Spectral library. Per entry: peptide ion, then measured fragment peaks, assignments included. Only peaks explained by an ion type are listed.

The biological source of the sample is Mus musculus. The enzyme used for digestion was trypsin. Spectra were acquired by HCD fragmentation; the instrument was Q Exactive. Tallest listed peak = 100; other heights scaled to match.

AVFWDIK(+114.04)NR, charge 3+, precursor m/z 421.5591
120.081 = 88 (immonium F)
143.118 = 100 (a2+)
159.091 = 24 (immonium W)
171.113 = 26 (b2+)
175.119 = 9 (y1+)
272.136 = 4 (y2-NH3+)
289.162 = 16 (y2+)
302.113 = 7 (WD internal)
306.160 = 27 (FW-CO internal)
322.696 = 3 (y4++)
334.154 = 14 (FW internal)
449.181 = 15 (FWD internal)
464.737 = 6 (y6-NH3++)
473.250 = 6 (y6++)
531.299 = 24 (y3+)
644.385 = 22 (y4+)
742.384 = 5 (y5-NH3+)
759.410 = 71 (y5+)
945.488 = 12 (y6+)
Match confidence: firm

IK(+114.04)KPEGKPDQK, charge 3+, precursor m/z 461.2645
129.102 = 100 (y1-H2O+)
147.113 = 24 (y1+)
257.161 = 27 (y2-H2O+)
258.145 = 49 (y2-NH3+)
275.171 = 33 (y2+)
448.270 = 20 (b7++)
487.253 = 42 (y4+)
513.783 = 25 (y9++)
554.313 = 31 (b9++)
554.812 = 39 (b9++ M+1)
634.847 = 20 (y10++)
898.458 = 26 (y8+)
Match confidence: good
Lower-ranked matches: IKKPEGK(+114.04)PDQK - speculative

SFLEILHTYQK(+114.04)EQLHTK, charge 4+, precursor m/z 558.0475
207.113 = 100 (a2+)
215.139 = 22 (LE-CO internal)
233.165 = 6 (FL-CO internal)
235.108 = 13 (b2+)
239.113 = 2 (HT internal)
243.134 = 19 (LE internal)
248.160 = 6 (y2+)
251.150 = 6 (LH internal)
261.160 = 2 (FL internal)
356.218 = 5 (LEI internal)
364.235 = 2 (ILH internal)
367.208 = 2 (y3-H2O+)
385.219 = 6 (y3+)
498.306 = 4 (y4+)
609.335 = 2 (y5-NH3+)
626.361 = 5 (y5+)
665.690 = 4 (y15+++)
695.359 = 4 (y10++)
754.888 = 8 (y11-H2O++)
755.401 = 12 (y6+)
763.889 = 11 (y11++)
811.428 = 2 (y12-H2O++)
820.436 = 7 (y12++)
867.972 = 5 (y13-H2O++)
868.453 = 4 (y13-NH3++)
876.975 = 14 (y13++)
923.483 = 2 (b8-H2O+)
932.487 = 5 (y14-H2O++)
941.498 = 7 (b8+)
997.537 = 4 (y7+)
1389.718 = 4 (y10+)
Match confidence: firm

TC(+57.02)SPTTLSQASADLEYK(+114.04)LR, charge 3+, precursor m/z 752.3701
175.119 = 23 (y1+)
201.123 = 12 (LS internal)
216.098 = 19 (SQ internal)
234.090 = 21 (a2+)
262.085 = 67 (b2+)
274.103 = 12 (SAD internal)
282.144 = 15 (PTT-H2O internal)
288.202 = 21 (y2+)
300.153 = 11 (PTT internal)
349.117 = 27 (b3+)
387.184 = 9 (SPTT internal)
500.271 = 15 (PTTLS internal)
530.340 = 29 (y3+)
630.254 = 16 (b6-H2O+)
648.264 = 15 (b6+)
693.403 = 75 (y4+)
743.335 = 14 (b7-H2O+)
761.345 = 15 (b7+)
822.445 = 79 (y5+)
935.529 = 52 (y6+)
953.995 = 28 (y16++)
997.510 = 17 (y17++)
1050.556 = 69 (y7+)
1121.592 = 46 (y8+)
1208.625 = 100 (y9+)
1279.660 = 57 (y10+)
1407.715 = 18 (y11+)
1494.751 = 45 (y12+)
1607.846 = 10 (y13+)
Match confidence: firm

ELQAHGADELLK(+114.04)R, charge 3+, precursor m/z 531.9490
110.071 = 16 (immonium H)
175.119 = 28 (y1+)
209.103 = 10 (AH internal)
215.139 = 42 (a2+)
225.123 = 12 (b2-H2O+)
243.131 = 6 (b2+)
245.077 = 7 (DE internal)
265.674 = 9 (y3++)
353.181 = 17 (b3-H2O+)
381.151 = 7 (HGAD internal)
417.256 = 62 (y2+)
530.340 = 100 (y3+)
561.280 = 10 (b5-H2O+)
576.808 = 19 (y9++)
612.331 = 8 (y10++)
618.296 = 10 (b6-H2O+)
643.424 = 32 (y4+)
667.351 = 16 (y11-H2O++)
667.847 = 25 (y11-NH3++)
676.359 = 7 (y11++)
689.333 = 9 (b7-H2O+)
772.467 = 13 (y5+)
804.360 = 30 (b8-H2O+)
822.375 = 7 (b8+)
887.497 = 8 (y6+)
933.404 = 51 (b9-H2O+)
951.418 = 13 (b9+)
958.524 = 6 (y7+)
1015.550 = 19 (y8+)
1046.485 = 13 (b10-H2O+)
Match confidence: firm

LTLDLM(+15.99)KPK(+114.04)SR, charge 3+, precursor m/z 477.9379
175.119 = 21 (y1+)
187.144 = 76 (a2+)
197.128 = 21 (b2-H2O+)
215.139 = 39 (b2+)
229.118 = 12 (LD internal)
276.137 = 10 (M(+15.99)K internal)
330.165 = 10 (TLD internal)
342.202 = 10 (LDL internal)
438.742 = 15 (y6++)
463.281 = 12 (y7-CH4SO++)
495.280 = 24 (y7++)
520.795 = 32 (y8-CH4SO++)
552.795 = 49 (y8++)
577.338 = 50 (y9-CH4SO++)
601.341 = 100 (y4+)
609.337 = 67 (y9++)
627.860 = 36 (y10-CH4SO++)
659.860 = 50 (y10++)
729.438 = 38 (y5+)
812.472 = 15 (y6-CH4SO+)
876.466 = 10 (y6+)
Match confidence: firm